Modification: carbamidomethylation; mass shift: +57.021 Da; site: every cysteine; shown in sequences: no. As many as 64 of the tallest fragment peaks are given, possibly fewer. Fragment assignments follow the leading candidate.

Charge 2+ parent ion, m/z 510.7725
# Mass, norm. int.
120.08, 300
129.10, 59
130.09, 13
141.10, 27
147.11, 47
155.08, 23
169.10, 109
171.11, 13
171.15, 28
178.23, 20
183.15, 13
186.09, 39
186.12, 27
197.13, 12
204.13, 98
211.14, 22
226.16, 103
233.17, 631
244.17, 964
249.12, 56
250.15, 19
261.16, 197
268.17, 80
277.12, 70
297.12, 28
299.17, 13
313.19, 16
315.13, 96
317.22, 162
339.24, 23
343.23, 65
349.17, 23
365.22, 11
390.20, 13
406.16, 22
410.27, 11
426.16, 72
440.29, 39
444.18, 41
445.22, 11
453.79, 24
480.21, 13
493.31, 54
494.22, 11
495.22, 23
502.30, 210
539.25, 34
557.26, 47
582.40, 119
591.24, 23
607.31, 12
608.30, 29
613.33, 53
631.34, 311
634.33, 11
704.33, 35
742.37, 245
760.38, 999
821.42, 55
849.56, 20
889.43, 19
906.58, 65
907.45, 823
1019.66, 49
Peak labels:
y1 +K	147.11
y2 +G	204.13
y3 +L	317.22
y5 +GQ	502.30
y6 +E	631.34
y7 +E	760.38
y8 +F	907.45
b2 +IF	261.16
b3 +E	390.20
b6 +EGQ	704.33
y1-H2O	129.10
y1-NH3	130.09
y2-H2O	186.12
y6-H2O	613.33
y7-H2O	742.37
y8-H2O	889.43
y8-H2O++	445.22
a2	233.17
int LG	171.11
int GQ	186.09
int FE-CO	249.12
int FE	277.12
int EGQ-H2O	297.12
int GQL	299.17
int EGQ	315.13
int FEE	406.16
int EEGQ	444.18
Imm-F	120.08
ID: IFEEGQLGK
Certainty: almost certain
PTMs: none | Molecular formula: C46H73N11O15 | Calculated monoisotopic mass: 1019.5288 Da | Neutral mass: 1019.530 Da | Stretches of unproven order: G5-Q6

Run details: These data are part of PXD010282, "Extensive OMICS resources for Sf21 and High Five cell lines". Species in the dataset: Spodoptera frugiperda and Trichoplusia ni. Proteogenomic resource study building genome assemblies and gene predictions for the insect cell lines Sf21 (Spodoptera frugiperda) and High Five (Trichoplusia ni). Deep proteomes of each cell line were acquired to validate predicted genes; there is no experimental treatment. Sample conditions: strain: High Five; material: cells; extract: tryptic peptides, high pH reversed-phase prefractionated; method: MaxQuant Andromeda peak list, HCD FTMS. Proteolysis was carried out with trypsin. Fragment m/z values are singly charged equivalents where a charge could be assigned, and as recorded otherwise.